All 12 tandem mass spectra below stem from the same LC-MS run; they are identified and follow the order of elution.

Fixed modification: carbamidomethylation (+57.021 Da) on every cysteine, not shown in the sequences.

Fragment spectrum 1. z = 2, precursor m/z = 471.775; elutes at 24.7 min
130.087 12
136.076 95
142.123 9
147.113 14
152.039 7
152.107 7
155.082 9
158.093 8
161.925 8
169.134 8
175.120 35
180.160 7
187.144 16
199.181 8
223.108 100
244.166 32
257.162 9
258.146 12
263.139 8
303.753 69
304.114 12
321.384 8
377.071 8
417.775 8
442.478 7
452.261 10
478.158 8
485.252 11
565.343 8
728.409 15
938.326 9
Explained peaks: 147.113 (y1+); 244.166 (y2+); 452.261 (y4+); 565.343 (y5+); 728.409 (y6+); 130.087 (y1-NH3+); 187.144 (a2+); 485.252 (YIAH internal); 136.076 (imm. Y)
Matches:
1) LTYIAHPK (99%)
PTMs: none | Formula: C45H71N11O11 | Matched intensity: 37%

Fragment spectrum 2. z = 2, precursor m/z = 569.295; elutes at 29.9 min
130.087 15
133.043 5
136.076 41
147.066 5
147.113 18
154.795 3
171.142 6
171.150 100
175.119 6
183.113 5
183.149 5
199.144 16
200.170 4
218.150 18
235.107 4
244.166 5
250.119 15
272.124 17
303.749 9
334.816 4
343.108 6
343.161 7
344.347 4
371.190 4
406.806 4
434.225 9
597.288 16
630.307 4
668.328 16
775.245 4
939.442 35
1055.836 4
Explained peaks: 147.113 (y1+); 218.150 (y2+); 434.225 (y4+); 597.288 (y5+); 668.328 (y6+); 939.442 (y9+); 199.144 (b2+); 371.190 (b4+); 130.087 (y1-NH3+); 171.150 (a2+); 235.107 (AY internal); 272.124 (VGD internal); 343.161 (GDVA internal); 136.076 (imm. Y)
Matches:
1) VVGDVAYSEAK (99%)
PTMs: none | Formula: C50H80N12O18 | Matched intensity: 76%

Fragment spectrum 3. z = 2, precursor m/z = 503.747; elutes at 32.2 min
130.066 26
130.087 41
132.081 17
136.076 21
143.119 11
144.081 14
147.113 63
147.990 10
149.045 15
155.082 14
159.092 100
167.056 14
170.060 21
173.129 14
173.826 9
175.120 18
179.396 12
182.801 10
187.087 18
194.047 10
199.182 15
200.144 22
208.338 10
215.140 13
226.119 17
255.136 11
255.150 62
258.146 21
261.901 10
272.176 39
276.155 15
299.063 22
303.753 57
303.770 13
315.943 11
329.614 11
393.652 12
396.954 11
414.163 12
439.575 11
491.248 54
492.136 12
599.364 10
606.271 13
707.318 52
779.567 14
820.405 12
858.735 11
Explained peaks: 147.113 (y1+); 276.155 (y2+); 491.248 (y5+); 606.271 (y6+); 707.318 (y7+); 820.405 (y8+); 130.087 (y1-NH3+); 258.146 (y2-H2O+); 272.176 (a2+); 159.092 (imm. W)
Matches:
1) WLTDSGAEK (99%)
PTMs: none | Formula: C44H67N11O16 | Matched intensity: 40%

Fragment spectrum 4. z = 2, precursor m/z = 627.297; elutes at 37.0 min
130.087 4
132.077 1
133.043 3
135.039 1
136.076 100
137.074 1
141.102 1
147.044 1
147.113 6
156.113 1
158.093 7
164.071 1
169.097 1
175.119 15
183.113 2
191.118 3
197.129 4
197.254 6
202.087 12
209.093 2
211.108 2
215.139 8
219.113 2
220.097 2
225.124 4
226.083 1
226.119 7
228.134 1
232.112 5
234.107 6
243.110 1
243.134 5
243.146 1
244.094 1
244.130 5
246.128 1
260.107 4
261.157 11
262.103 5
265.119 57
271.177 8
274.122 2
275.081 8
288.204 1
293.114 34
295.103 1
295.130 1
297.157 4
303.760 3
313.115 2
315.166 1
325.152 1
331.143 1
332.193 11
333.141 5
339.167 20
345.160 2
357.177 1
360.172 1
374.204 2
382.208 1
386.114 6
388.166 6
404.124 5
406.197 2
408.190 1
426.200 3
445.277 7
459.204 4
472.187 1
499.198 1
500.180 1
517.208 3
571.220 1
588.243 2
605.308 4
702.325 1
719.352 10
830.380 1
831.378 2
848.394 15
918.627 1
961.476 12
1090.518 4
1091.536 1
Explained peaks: 147.113 (y1+); 261.157 (y2+); 332.193 (y3+); 445.277 (y4+); 605.308 (y5+); 719.352 (y6+); 848.394 (y7+); 961.476 (y8+); 1090.518 (y9+); 293.114 (b2+); 406.197 (b3+); 130.087 (y1-NH3+); 243.146 (y2-H2O+); 244.130 (y2-NH3+); 315.166 (y3-NH3+); 702.325 (y6-NH3+); 830.380 (y7-H2O+); 265.119 (a2+); 215.139 (EI-CO internal); 225.124 (EI-H2O internal); 226.083 (EN-H2O internal); 243.134 (EI internal); 244.094 (EN internal); 246.128 (CL-CO internal); 274.122 (CL internal); 275.081 (NC internal); 339.167 (IEN-H2O internal); 345.160 (CLA internal); 357.177 (IEN internal); 386.114 (ENC-H2O internal); 388.166 (NCL internal); 404.124 (ENC internal); 459.204 (NCLA internal); 517.208 (IENC internal); 133.043 (imm. C(cam)); 136.076 (imm. Y)
Matches:
1) YEIENCLANK (99%)
PTMs: only the fixed ones | Formula: C53H84N14O19S | Matched intensity: 72%

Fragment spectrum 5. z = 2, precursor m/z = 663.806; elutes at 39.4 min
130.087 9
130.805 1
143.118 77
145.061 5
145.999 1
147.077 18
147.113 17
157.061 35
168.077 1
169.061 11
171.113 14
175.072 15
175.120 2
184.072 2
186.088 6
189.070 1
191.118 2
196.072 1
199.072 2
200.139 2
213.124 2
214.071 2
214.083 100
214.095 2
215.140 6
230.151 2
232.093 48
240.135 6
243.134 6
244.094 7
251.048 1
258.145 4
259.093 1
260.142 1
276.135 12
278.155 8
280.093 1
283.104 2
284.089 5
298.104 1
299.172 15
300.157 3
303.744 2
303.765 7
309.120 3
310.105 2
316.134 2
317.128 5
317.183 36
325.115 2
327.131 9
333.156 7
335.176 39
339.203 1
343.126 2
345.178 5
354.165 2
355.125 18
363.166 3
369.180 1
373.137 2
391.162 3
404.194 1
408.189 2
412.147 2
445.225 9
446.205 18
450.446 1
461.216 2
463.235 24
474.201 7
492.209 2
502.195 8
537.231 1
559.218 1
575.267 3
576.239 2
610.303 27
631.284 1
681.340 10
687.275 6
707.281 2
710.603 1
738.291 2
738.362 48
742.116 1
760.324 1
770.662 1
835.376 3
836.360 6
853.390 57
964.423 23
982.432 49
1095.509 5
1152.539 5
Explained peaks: 175.120 (y1+); 404.194 (y3+); 853.390 (y8+); 982.432 (y9+); 1095.509 (y10+); 145.061 (b2+); 232.093 (b3+); 345.178 (b4+); 835.376 (y8-H2O+); 836.360 (y8-NH3+); 964.423 (y9-H2O+); 214.083 (b3-H2O+); 317.183 (a4+); 327.131 (PND internal)
Matches:
1) GSSLESGAHPNDR (95%)
PTMs: none | Formula: C52H83N19O22 | Matched intensity: 37%

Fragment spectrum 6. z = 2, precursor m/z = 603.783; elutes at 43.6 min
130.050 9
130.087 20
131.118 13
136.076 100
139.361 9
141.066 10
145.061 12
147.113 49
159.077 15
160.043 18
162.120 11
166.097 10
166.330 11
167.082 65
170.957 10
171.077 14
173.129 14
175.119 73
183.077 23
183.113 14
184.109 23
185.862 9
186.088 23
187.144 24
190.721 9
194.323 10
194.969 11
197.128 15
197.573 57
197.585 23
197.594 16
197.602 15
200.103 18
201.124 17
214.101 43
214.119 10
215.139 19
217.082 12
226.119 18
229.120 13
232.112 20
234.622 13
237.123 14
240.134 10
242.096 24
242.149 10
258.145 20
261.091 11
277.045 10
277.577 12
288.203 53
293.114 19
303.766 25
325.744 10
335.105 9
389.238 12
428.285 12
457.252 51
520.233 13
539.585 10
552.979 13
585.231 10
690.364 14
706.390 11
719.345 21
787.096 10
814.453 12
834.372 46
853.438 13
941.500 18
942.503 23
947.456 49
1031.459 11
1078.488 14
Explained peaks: 175.119 (y1+); 457.252 (y4+); 719.345 (y6+); 834.372 (y7+); 947.456 (y8+); 1078.488 (y9+); 242.096 (b2-H2O+); 585.231 (b5-H2O+); 232.112 (a2+)
Matches:
1) QMLDDFGPQR (99%)
PTMs: none | Formula: C51H79N15O17S | Matched intensity: 21%

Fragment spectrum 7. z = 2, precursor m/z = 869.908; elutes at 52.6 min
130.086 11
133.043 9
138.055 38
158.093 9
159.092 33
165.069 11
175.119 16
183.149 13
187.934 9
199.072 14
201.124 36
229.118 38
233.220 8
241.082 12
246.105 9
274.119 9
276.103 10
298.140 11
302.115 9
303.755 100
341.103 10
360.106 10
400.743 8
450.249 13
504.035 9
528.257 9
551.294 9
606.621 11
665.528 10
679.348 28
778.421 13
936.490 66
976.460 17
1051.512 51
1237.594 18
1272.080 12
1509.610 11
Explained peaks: 175.119 (y1+); 450.249 (y4+); 551.294 (y5+); 679.348 (y6+); 778.421 (y7+); 936.490 (y9+); 1051.512 (y10+); 1237.594 (y11+); 229.118 (b2+); 158.093 (y1-NH3+); 298.140 (b3-H2O+); 201.124 (a2+); 274.119 (DW-CO internal); 302.115 (DW internal); 159.092 (imm. W)
Matches:
1) VESADWDSAVQTGFAR (99%)
PTMs: none | Formula: C75H111N21O27 | Matched intensity: 51%

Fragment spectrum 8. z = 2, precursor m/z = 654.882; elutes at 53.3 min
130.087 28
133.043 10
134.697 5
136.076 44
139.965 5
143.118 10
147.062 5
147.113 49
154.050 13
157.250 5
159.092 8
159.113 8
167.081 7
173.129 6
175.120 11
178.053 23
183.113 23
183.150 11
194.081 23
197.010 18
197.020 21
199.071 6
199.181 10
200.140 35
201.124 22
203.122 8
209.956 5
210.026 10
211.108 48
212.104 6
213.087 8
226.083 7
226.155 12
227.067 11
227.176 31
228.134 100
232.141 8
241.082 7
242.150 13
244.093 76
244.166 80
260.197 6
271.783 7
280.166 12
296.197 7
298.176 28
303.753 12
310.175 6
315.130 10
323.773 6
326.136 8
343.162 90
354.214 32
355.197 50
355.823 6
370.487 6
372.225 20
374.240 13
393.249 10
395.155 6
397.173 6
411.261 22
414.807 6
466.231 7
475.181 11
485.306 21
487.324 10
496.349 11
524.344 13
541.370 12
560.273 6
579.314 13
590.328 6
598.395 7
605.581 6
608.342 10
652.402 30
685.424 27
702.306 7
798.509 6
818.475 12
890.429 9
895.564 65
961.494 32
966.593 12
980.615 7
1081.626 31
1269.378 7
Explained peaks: 147.113 (y1+); 244.166 (y2+); 372.225 (y3+); 485.306 (y4+); 598.395 (y5+); 685.424 (y6+); 798.509 (y7+); 895.564 (y8+); 966.593 (y9+); 1081.626 (y10+); 228.134 (b2+); 343.162 (b3+); 130.087 (y1-NH3+); 226.155 (y2-H2O+); 354.214 (y3-H2O+); 355.197 (y3-NH3+); 211.108 (b2-NH3+); 326.136 (b3-NH3+); 397.173 (b4-NH3+); 200.140 (a2+); 173.129 (LS-CO internal); 183.113 (LS-H2O internal); 199.181 (LL-CO internal); 201.124 (LS internal); 227.176 (LL internal); 242.150 (LQ internal); 244.093 (QD internal); 280.166 (PLS-H2O internal); 298.176 (PLS internal); 315.130 (QDA internal); 411.261 (PLSL internal); 524.344 (PLSLL internal); 652.402 (PLSLLQ internal)
Matches:
1) VQDAPLSLLQPK (99%)
PTMs: none | Formula: C59H101N15O18 | Matched intensity: 65%

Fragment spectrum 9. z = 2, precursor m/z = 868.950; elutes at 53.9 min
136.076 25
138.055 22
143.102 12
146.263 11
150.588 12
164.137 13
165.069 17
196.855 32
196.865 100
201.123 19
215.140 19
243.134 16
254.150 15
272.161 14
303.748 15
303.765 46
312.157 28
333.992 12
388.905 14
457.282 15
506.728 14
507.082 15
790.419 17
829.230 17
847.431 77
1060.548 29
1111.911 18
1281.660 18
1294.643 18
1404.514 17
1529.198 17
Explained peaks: 790.419 (y7+); 847.431 (y8+); 1060.548 (y11+); 1294.643 (y13+); 243.134 (b2+); 201.123 (y2-NH3+); 312.157 (b3-H2O+); 215.140 (a2+); 254.150 (VGP internal); 272.161 (SIA internal); 136.076 (imm. Y)
Matches:
1) ELSIAYGGVGPTTICAK (90%)
PTMs: only the fixed ones | Formula: C76H125N19O25S | Matched intensity: 39%

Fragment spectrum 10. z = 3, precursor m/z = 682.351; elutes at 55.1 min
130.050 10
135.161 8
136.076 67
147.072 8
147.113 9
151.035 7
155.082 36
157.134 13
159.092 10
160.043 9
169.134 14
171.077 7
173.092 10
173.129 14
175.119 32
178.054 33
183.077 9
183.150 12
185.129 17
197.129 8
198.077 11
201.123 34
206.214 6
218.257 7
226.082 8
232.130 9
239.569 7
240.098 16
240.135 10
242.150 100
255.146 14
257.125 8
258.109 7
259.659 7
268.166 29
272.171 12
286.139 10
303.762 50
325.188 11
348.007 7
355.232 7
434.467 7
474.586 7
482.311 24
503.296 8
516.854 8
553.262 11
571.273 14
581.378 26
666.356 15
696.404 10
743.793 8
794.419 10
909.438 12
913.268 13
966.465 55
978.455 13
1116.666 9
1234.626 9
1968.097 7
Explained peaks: 175.119 (y1+); 503.296 (y4+); 666.356 (y5+); 794.419 (y6+); 909.438 (y7+); 966.465 (y8+); 571.273 (b5+); 183.077 (b2-H2O+); 553.262 (b5-H2O+); 173.092 (a2+); 268.166 (GPL internal); 286.139 (LGD internal); 325.188 (GPLG internal); 355.232 (QLL internal); 136.076 (imm. Y)
Matches:
1) EAEQLLQGPLGDQYQTVR (90%)
PTMs: none | Formula: C88H141N25O31 | Matched intensity: 31%

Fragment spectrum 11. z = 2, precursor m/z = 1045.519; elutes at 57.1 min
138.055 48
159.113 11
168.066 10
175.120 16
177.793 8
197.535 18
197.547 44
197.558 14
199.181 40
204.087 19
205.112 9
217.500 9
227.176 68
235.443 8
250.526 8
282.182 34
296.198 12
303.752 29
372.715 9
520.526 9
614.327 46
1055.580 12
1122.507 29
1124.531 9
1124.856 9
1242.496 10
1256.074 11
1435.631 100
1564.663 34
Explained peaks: 175.120 (y1+); 614.327 (y5+); 1122.507 (y9+); 1435.631 (y12+); 1564.663 (y13+); 227.176 (b2+); 199.181 (a2+)
Matches:
1) ILLSVEPTDQGCYPLNDR (90%)
PTMs: only the fixed ones | Formula: C90H144N24O31S | Matched intensity: 49%

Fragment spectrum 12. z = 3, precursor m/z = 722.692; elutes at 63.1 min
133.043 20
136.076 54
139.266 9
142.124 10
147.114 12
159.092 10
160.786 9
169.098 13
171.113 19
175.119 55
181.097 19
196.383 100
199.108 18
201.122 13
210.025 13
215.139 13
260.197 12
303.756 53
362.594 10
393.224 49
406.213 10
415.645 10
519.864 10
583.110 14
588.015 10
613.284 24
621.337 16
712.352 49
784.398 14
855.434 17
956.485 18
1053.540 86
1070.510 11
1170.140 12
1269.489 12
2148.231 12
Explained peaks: 175.119 (y1+); 393.224 (y3+); 621.337 (y5+); 784.398 (y6+); 855.434 (y7+); 956.485 (y8+); 1053.540 (y9+); 613.284 (b6+); 712.352 (b7+); 169.098 (PA internal); 171.113 (PT-CO internal); 181.097 (PT-H2O internal); 199.108 (PT internal); 133.043 (imm. C(cam)); 136.076 (imm. Y)
Matches:
1) VPADTEVVCAAPTAYIDFAR (90%)
PTMs: only the fixed ones | Formula: C96H148N24O31S | Matched intensity: 56%

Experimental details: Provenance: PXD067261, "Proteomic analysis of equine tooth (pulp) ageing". The sample was taken from Equus caballus. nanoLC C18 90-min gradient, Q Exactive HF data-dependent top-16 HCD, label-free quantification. The sample: material: dental pulp of cheek tooth; extract: guanidine hydrochloride extract. Digestion enzyme: trypsin. Measurements were performed with Q Exactive HF as the instrument.